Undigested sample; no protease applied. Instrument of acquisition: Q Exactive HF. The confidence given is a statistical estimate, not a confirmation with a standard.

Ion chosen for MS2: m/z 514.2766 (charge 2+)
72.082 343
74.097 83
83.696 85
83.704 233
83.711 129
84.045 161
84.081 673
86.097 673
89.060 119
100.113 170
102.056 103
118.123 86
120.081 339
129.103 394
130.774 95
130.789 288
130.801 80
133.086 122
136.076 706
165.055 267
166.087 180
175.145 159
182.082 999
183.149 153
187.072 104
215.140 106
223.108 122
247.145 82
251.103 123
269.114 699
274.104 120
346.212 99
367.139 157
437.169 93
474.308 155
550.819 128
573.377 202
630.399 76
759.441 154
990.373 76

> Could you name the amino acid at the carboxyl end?
Tyrosine, i.e. Y.

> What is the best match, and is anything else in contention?
KVFVVGESY
ID confidence: confident

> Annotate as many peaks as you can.
y1 at 182.08, imm. Y at 136.08, y2 at 269.11, imm. K-NH3 at 84.08, imm. V at 72.08, imm. F at 120.08, b5 at 573.38, imm. E-H2O at 84.05, b4 at 474.31, b7 at 759.44, y2-H2O at 251.10, internal GES at 274.10, internal GE at 187.07, imm. E at 102.06, internal VFV at 346.21, y4-H2O at 437.17, internal VF at 247.15, b6 at 630.40